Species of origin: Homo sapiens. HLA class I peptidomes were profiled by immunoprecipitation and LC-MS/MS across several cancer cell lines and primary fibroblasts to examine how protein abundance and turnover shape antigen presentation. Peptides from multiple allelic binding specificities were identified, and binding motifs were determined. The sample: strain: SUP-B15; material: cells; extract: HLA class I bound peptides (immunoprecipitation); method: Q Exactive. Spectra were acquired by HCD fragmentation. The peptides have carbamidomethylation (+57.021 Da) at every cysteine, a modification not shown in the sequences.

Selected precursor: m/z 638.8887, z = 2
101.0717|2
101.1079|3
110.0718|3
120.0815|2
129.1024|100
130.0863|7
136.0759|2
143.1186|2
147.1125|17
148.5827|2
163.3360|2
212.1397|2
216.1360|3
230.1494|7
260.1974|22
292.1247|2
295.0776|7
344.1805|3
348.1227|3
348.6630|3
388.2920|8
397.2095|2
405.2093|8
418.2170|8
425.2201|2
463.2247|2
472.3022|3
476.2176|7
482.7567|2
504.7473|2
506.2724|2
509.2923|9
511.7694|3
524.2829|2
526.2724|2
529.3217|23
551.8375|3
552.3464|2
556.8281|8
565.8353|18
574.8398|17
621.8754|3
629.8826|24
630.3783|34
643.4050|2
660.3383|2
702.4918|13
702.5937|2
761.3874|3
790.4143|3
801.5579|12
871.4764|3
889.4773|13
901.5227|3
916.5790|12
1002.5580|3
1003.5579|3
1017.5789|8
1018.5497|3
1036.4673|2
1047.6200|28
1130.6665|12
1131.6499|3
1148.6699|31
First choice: KTMDVSKVKLK (99%)
Calculated monoisotopic mass: 1275.7584 Da
Precursor mass error: +3.4 ppm
Matched intensity: 78%
Bond coverage: 9 of 10
From protein: RE1-silencing transcription factor (REST, Q13127)
Taxon: Homo sapiens
Residues whose order the peaks leave open: S6-K7
Fragment assignments: a1 (101.1079) | y1-H2O (129.1024) | y1-NH3 (130.0863) | y1 (147.1125) | b2-H2O (212.1397) | int. SK (216.1360) | b2 (230.1494) | y2 (260.1974) | int. TMD (348.1227) | y3 (388.2920) | b4 (476.2176) | b9(2+) (509.2923) | b10-H2O(2+) (556.8281) | b10(2+) (565.8353) | y10(2+) (574.8398) | precursor-H2O(2+) (629.8826) | precursor-NH3(2+) (630.3783) | y6 (702.4918) | b7 (790.4143) | y7 (801.5579) | b8-H2O (871.4764) | b8 (889.4773) | y8 (916.5790) | b9 (1017.5789) | y9 (1047.6200) | b10 (1130.6665) | y10-NH3 (1131.6499) | y10 (1148.6699)